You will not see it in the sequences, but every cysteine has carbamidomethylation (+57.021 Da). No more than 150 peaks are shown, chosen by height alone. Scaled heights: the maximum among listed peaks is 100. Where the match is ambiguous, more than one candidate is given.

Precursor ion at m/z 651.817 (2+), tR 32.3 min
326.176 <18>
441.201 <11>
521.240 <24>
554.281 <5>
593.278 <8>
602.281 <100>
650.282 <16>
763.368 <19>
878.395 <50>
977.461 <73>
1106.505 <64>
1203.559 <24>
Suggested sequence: VPEVDLEGMEGK (99%)
Elemental formula: C55H91N13O21S
Calculated monoisotopic mass: 1301.6173 Da
Backbone bonds with an ion: 6 of 11
Order not shown by the fragments: L6-E7, G8-K12
Peak annotations: y5 521.24 | y7 763.37 | y8 878.40 | y9 977.46 | y10 1106.51 | y11 1203.56 | y11++ 602.28 | b3 326.18 | y11-H2O++ 593.28 | int PEVD 441.20 | int PEVDL 554.28

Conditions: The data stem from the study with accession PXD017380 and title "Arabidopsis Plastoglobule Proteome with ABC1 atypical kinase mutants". Sample species: Arabidopsis thaliana. The sample: strain: Col-0; time: 2.5 weeks growth; medium: soil, 16 hour photoperiod. The proteins were cleaved with trypsin. The data come from Q Exactive.